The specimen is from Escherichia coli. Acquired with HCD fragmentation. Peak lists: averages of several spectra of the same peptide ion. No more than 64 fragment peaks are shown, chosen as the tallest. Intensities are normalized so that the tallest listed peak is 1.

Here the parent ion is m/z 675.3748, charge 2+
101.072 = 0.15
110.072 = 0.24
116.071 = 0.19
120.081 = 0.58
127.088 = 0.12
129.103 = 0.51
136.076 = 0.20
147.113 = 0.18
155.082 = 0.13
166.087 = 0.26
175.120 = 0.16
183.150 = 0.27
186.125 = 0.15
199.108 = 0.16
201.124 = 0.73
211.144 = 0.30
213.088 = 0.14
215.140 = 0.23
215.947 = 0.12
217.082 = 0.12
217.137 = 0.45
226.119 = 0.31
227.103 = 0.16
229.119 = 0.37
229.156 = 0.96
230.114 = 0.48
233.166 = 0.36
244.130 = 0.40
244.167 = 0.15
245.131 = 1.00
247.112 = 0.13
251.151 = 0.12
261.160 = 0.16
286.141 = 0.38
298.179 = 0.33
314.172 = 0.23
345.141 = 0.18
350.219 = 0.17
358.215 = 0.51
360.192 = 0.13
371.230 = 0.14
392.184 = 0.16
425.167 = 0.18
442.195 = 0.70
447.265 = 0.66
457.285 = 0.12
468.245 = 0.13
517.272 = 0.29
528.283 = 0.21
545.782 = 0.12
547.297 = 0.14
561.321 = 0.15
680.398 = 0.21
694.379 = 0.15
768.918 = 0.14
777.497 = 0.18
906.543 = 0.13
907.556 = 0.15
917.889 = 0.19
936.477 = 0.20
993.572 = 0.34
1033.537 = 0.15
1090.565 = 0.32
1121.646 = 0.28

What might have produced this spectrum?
{"DLGASEFTILRK": "99%"}

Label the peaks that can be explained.
120.081 = imm(F); 129.103 = y1-H2O; 147.113 = y1; 201.124 = a2; 229.119 = b2; 286.141 = b3; 561.321 = y10(2+); 777.497 = y6; 906.543 = y7; 907.556 = y7 isotope; 993.572 = y8; 1121.646 = y10

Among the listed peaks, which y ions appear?
y1, y6, y7, y8 and y10.